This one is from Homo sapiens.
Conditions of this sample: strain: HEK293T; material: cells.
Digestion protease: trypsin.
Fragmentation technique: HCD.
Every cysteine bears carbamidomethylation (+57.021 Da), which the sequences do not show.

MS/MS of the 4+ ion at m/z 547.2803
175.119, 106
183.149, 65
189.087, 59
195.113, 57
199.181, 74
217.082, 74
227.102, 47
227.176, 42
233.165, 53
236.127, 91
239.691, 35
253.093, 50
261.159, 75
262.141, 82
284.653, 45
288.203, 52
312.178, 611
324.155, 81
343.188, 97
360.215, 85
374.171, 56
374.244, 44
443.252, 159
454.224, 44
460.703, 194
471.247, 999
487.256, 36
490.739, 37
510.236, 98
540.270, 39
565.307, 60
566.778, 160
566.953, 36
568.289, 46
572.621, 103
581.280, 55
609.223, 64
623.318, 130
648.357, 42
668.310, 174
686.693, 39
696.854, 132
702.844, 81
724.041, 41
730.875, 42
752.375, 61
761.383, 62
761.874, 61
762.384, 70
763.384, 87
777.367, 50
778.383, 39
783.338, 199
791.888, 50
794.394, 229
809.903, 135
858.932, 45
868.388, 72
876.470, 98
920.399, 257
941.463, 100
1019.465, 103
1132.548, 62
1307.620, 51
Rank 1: RWQPPEFLLVHDSGPDHR
Assignment confidence: 0.99
Molecular formula: C99H144N30O27 | Bonds covered: 14 of 17 | From protein: Protein SON (SON, P18583) | Taxon: Homo sapiens | Precursor neutral mass: 2185.092 Da
Peak annotations:
b3+ 471.25
y2+ 312.18
y8+ 920.40
b6+ 794.39
y7+ 783.34
y8++ 460.70
y6+ 668.31
y10++ 566.78
a3+ 443.25
y14++ 809.90
y12++ 696.85
y11++ 623.32
y1+ 175.12
y15+++ 572.62
y9+ 1019.47
b7+ 941.46
y9++ 510.24
b2+ 343.19
b3++ 236.13
internal-PPE 324.16
internal-FL 261.16
internal-LL-CO 199.18
y13++ 761.38
y10+ 1132.55
y13-H2O++ 752.38
internal-PP 195.11
internal-PEF 374.17
y5+ 581.28
internal-FL-CO 233.17
internal-HD 253.09
b6-NH3+ 777.37
internal-PE 227.10
b4++ 284.65
b3-NH3+ 454.22
internal-FLL 374.24
internal-LL 227.18
y14+++ 540.27
internal-PEFL 487.26